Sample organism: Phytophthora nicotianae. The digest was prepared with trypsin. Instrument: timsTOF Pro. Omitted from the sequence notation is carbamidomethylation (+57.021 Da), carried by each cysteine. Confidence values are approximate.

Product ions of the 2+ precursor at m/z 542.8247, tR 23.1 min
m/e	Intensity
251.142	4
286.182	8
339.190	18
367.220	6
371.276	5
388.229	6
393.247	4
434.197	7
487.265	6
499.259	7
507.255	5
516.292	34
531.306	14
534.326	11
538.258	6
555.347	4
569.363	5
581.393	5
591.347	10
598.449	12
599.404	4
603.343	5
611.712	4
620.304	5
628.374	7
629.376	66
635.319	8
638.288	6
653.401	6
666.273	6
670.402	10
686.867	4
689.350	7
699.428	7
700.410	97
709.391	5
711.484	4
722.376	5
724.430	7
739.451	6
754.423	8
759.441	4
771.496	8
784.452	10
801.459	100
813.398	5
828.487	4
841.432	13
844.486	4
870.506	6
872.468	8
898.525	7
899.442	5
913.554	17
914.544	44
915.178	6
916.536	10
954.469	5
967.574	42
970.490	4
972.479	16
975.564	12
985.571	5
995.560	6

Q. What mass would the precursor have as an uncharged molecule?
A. The value is 1083.635 Da, the product of (m/z − 1.00728) and 2.

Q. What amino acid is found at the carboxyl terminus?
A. Arginine (R).

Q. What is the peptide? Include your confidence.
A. VALTAIQGVGR (near certain, 99%)

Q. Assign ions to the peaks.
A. 388.229 = y4, 499.259 = y5-17, 516.292 = y5, 569.363 = b6, 629.376 = y6, 700.410 = y7, 801.459 = y8, 914.544 = y9, 967.574 = y10-18, 985.571 = y10

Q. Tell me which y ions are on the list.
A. y4, y5, y6, y7, y8, y9 and y10.

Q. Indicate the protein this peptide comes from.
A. 40S ribosomal protein S18 (AM587_10004270, A0A0W8BZL3), residues 35 to 45 (not unique: other genes encoding it, 1).

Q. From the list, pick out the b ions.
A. b6.

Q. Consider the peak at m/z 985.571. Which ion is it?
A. The ion y10 gives the peak at m/z 985.571; it corresponds to the last 10 residues (ALTAIQGVGR), charge 1+.